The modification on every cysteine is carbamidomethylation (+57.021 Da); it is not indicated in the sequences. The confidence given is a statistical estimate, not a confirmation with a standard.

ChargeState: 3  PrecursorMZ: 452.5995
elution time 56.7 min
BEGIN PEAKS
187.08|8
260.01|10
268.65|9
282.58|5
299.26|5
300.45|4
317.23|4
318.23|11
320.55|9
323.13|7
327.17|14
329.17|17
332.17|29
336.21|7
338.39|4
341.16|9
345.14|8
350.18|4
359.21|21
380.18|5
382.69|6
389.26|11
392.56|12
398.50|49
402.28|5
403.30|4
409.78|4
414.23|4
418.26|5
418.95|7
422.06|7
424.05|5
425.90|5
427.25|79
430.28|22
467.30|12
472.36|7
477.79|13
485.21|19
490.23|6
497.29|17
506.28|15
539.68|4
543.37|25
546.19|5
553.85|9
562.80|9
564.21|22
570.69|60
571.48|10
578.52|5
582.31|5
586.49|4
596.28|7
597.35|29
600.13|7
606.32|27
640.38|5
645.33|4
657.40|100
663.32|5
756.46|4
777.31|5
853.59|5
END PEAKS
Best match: GSSLGTPVNLAVLK
Assignment confidence: near certain
Molecular formula: C60H106N16O19
Mass error: -3.9 ppm
Matched intensity: 56%
Taxon: Rattus norvegicus
Order not shown by the fragments: G1-S2, V12-K14
Peak annotations: 327.17 (b_4-H2O), 329.17 (y_6(2+)), 341.16 (b_8-H2O(2+) or y_3-H2O), 345.14 (b_4), 350.18 (b_8(2+)), 359.21 (y_3), 398.50 (b_9-H2O(2+)), 402.28 (b_5), 427.25 (y_8(2+)), 430.28 (y_4), 477.79 (y_9(2+)), 485.21 (b_6-H2O), 497.29 (y_10-H2O(2+)), 506.28 (y_10(2+)), 543.37 (y_5), 553.85 (y_11-H2O(2+)), 562.80 (y_11(2+)), 582.31 (b_7-H2O), 606.32 (y_12(2+)), 640.38 (y_6-NH3), 657.40 (y_6), 756.46 (y_7), 853.59 (y_8)

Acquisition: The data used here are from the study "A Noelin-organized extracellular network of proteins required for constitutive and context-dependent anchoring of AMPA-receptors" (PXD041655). Species listed for the study: Mus musculus and Rattus norvegicus. The sample: method: Orbitrap Elite, nanoLC-MS/MS, CID top-10, positive; genotype: wild type; treatment: affinity purification with anti-GluA1-4 antibody mix. Proteolysis was carried out with trypsin. These are CID spectra. The fragment scans are low resolution (about ±0.5 m/z).